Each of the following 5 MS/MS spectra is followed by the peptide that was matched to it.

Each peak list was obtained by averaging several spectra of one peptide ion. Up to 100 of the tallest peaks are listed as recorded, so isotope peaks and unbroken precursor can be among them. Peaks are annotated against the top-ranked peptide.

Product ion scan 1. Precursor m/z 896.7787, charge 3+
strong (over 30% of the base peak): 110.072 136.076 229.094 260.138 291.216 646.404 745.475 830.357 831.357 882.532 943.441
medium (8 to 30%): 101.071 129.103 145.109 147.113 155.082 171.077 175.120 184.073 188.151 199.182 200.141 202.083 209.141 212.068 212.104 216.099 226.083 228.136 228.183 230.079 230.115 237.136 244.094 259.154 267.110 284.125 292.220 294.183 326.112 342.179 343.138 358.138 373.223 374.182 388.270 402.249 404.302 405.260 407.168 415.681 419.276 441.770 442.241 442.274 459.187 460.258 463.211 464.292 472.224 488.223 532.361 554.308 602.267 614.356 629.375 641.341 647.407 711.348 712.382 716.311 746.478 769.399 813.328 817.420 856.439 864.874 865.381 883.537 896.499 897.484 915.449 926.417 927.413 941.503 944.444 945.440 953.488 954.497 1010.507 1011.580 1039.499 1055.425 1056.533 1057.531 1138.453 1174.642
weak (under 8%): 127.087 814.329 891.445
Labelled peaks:
mz,ion
101.07,immonium Q
110.07,immonium H
136.08,immonium Y
145.11,whole tag
200.14,NI-CO internal
209.14,HV-CO internal
216.10,TN internal
226.08,NE-H2O internal
228.14,NI internal
229.09,NN internal
237.14,HV internal
244.09,NE internal
260.14,b1
267.11,EH internal
291.22,y1
292.22,y1 M+1
342.18,NNI internal
343.14,NNN internal
358.14,NNE internal
374.18,b2
402.25,y2-NH3
419.28,y2
441.77,y6^2
442.27,NIIT internal
459.19,TNNE internal
488.22,b3
532.36,y3
602.27,b4
629.38,y4-NH3
646.40,y4
647.41,y4 M+1
716.31,b5
745.48,y5
746.48,y5 M+1
813.33,b6-NH3
814.33,b6-NH3 M+1
830.36,b6
831.36,b6 M+1
882.53,y6
883.54,y6 M+1
915.45,a7
926.42,b7-NH3
927.41,b7-NH3 M+1
943.44,b7
944.44,b7 M+1
945.44,b7 M+2
1011.58,y7
1039.50,b8-NH3
1056.53,b8
1057.53,b8 M+1
1174.64,y8
Candidate sequences:
1. [iTRAQ4plex]-DNNNNNIITNNEYEHVNLQK[iTRAQ4plex] | 99%
Bonds covered: 16 of 19

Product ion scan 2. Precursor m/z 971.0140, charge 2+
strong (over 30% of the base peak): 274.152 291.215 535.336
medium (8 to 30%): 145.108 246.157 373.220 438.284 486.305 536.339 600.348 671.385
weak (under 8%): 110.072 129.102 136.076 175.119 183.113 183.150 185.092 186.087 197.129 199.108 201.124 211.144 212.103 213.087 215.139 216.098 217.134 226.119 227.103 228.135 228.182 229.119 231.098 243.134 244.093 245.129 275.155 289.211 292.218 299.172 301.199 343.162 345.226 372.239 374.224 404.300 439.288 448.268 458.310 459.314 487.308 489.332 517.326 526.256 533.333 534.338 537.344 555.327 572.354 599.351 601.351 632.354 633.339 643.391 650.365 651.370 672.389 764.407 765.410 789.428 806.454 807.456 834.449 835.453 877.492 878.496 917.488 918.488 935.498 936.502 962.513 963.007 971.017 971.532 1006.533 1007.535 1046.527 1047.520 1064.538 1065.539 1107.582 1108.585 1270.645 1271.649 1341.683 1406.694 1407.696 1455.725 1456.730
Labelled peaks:
mz,ion
136.08,immonium Y
145.11,whole tag
185.09,DP-CO internal
186.09,NA internal
213.09,DP internal
215.14,EL-CO internal
217.13,PF-CO internal
228.14,LN internal
231.10,TE internal
243.13,EL internal
245.13,PF internal
246.16,a1
274.15,b1
275.16,b1 M+1
291.22,y1
292.22,y1 M+1
299.17,LNA internal
343.16,LND internal
345.23,a2
373.22,b2
374.22,b2 M+1
438.28,y2
439.29,y2 M+1
458.31,a3
459.31,a3 M+1
486.31,b3
487.31,b3 M+1
517.33,y3-H2O
535.34,y3
536.34,y3 M+1
537.34,y3 M+2
572.35,a4
600.35,b4
601.35,b4 M+1
632.35,y4-H2O
633.34,y4-NH3
643.39,a5
650.37,y4
651.37,y4 M+1
671.39,b5
672.39,b5 M+1
764.41,y5
765.41,y5 M+1
806.45,a6
807.46,a6 M+1
834.45,b6
835.45,b6 M+1
877.49,y6
878.50,y6 M+1
917.49,b7-H2O
918.49,b7-H2O M+1
935.50,b7
936.50,b7 M+1
971.02,precursor^2
971.53,precursor^2 M+1
1006.53,y7
1007.54,y7 M+1
1046.53,b8-H2O
1047.52,b8-H2O M+1
1064.54,b8
1065.54,b8 M+1
1107.58,y8
1108.59,y8 M+1
1270.65,y9
1271.65,y9 M+1
1341.68,y10
1406.69,b11
1407.70,b11 M+1
1455.73,y11
1456.73,y11 M+1
Candidate sequences:
1. [iTRAQ4plex]-EVLNAYTELNDPFK[iTRAQ4plex] | 99%
Bonds covered: 13 of 13

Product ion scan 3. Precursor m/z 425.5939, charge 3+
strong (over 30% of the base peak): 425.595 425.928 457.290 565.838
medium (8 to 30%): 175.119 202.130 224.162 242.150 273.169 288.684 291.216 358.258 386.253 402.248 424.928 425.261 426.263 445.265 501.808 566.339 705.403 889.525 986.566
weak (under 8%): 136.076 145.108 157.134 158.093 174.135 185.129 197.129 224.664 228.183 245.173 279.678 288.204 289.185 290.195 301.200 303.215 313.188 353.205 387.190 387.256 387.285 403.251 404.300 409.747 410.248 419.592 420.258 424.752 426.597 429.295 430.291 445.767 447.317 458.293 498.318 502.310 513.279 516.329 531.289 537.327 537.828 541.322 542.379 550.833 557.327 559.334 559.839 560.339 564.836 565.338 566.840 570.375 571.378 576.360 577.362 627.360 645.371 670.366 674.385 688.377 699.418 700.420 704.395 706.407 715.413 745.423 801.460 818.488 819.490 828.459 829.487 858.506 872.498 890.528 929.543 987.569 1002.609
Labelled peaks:
mz,ion
145.11,whole tag
157.13,AL-CO internal
158.09,y1-NH3
174.14,a1
175.12,y1
185.13,AL internal
202.13,b1
224.16,y2^2
224.66,y2^2 M+1
245.17,a2
273.17,b2
279.68,y3-H2O^2
288.68,y3^2
289.19,y3^2 M+1
353.21,y4^2
358.26,a3
386.25,b3
387.26,b3 M+1
402.25,EK[iTRAQ4plex] internal
403.25,EK[iTRAQ4plex] internal M+1
409.75,y5^2
410.25,y5^2 M+1
419.59,precursor-H2O^3
425.60,precursor^3
425.93,precursor^3 M+1
426.26,precursor^3 M+2
426.60,precursor^3 M+3
429.30,a4
430.29,y2-NH3
445.27,y6^2
445.77,y6^2 M+1
447.32,y2
457.29,b4
458.29,b4 M+1
501.81,y7^2
502.31,y7^2 M+1
513.28,EEK[iTRAQ4plex]-H2O internal
531.29,EEK[iTRAQ4plex] internal
537.33,y8^2
537.83,y8^2 M+1
542.38,a5
550.83,b8^2
559.33,y3-NH3
570.38,b5
571.38,b5 M+1
576.36,y3
577.36,y3 M+1
688.38,y4-NH3
699.42,b6
700.42,b6 M+1
705.40,y4
706.41,y4 M+1
801.46,y5-NH3
818.49,y5
819.49,y5 M+1
828.46,b7
872.50,y6-NH3
889.53,y6
890.53,y6 M+1
1002.61,y7
Candidate sequences:
1. [iTRAQ4plex]-GALALEEK[iTRAQ4plex]R | 99%
Bonds covered: 8 of 8

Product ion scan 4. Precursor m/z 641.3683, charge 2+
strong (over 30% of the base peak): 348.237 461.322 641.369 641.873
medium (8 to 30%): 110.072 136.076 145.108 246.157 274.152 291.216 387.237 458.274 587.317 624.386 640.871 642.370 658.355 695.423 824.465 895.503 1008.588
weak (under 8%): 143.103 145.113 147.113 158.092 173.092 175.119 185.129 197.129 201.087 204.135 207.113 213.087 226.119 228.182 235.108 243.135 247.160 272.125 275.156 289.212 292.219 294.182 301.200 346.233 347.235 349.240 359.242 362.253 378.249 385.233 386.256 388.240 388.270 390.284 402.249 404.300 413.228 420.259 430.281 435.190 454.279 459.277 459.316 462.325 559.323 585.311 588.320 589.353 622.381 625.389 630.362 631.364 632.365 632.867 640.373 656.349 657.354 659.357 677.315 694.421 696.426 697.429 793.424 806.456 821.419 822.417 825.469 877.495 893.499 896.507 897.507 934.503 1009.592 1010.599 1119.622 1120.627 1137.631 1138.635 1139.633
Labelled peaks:
mz,ion
136.08,immonium Y
145.11,whole tag
173.09,AE-CO internal
185.13,IA internal
201.09,AE internal
207.11,AY-CO internal
235.11,AY internal
246.16,a1
247.16,a1 M+1
272.13,AEA internal
274.15,b1
275.16,b1 M+1
291.22,y1
292.22,y1 M+1
348.24,y2
349.24,y2 M+1
359.24,a2
387.24,b2
388.24,b2 M+1
430.28,a3
435.19,AEAY internal
458.27,b3
459.28,b3 M+1
461.32,y3
462.33,y3 M+1
559.32,a4
587.32,b4
588.32,b4 M+1
624.39,y4
625.39,y4 M+1
630.36,a5
632.37,precursor-H2O^2
632.87,precursor-H2O^2 M+1
641.37,precursor^2
641.87,precursor^2 M+1
642.37,precursor^2 M+2
658.36,b5
659.36,b5 M+1
695.42,y5
696.43,y5 M+1
697.43,y5 M+2
793.42,a6
806.46,y6-H2O
821.42,b6
822.42,b6 M+1
824.47,y6
825.47,y6 M+1
877.50,y7-H2O
895.50,y7
896.51,y7 M+1
897.51,y7 M+2
934.50,b7
1008.59,y8
1009.59,y8 M+1
1010.60,y8 M+2
Candidate sequences:
1. [iTRAQ4plex]-EIAEAYLGK[iTRAQ4plex] | 99%
Bonds covered: 8 of 8

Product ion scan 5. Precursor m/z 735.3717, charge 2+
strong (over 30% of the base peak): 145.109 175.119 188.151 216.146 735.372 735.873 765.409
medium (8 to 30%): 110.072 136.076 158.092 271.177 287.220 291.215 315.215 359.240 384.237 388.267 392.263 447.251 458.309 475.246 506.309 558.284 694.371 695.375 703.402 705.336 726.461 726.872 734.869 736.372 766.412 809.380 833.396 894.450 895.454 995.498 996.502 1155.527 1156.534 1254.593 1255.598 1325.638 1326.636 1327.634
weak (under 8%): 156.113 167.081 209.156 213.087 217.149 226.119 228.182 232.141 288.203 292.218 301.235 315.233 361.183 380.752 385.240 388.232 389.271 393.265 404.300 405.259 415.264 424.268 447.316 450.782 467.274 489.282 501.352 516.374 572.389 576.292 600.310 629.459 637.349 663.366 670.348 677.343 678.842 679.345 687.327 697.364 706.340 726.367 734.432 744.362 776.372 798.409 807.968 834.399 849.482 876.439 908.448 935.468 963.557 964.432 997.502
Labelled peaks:
mz,ion
145.11,whole tag
158.09,y1-NH3
175.12,y1
188.15,a1
216.15,b1
217.15,b1 M+1
271.18,y2-NH3
287.22,a2
288.20,y2
315.22,b2
359.24,y3
447.25,a3
475.25,b3
489.28,y4-NH3
506.31,y4
558.28,b4-H2O
576.29,b4
637.35,y5
677.34,y6-NH3
687.33,b5-H2O
694.37,y6
695.38,y6 M+1
705.34,b5
706.34,b5 M+1
726.37,precursor-H2O^2
726.87,precursor-H2O^2 M+1
735.37,precursor^2
735.87,precursor^2 M+1
736.37,precursor^2 M+2
765.41,y7
766.41,y7 M+1
776.37,b6
833.40,b7
834.40,b7 M+1
876.44,y8-H2O
894.45,y8
895.45,y8 M+1
964.43,b8
995.50,y9
996.50,y9 M+1
997.50,y9 M+2
1155.53,y10
1156.53,y10 M+1
1254.59,y11
1255.60,y11 M+1
Candidate sequences:
1. [iTRAQ4plex]-AVC[Carbamidomethyl]TEAGMFALR | 99%
Bonds covered: 11 of 11

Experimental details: Sample species: Plasmodium falciparum. Peptide fragmentation: HCD.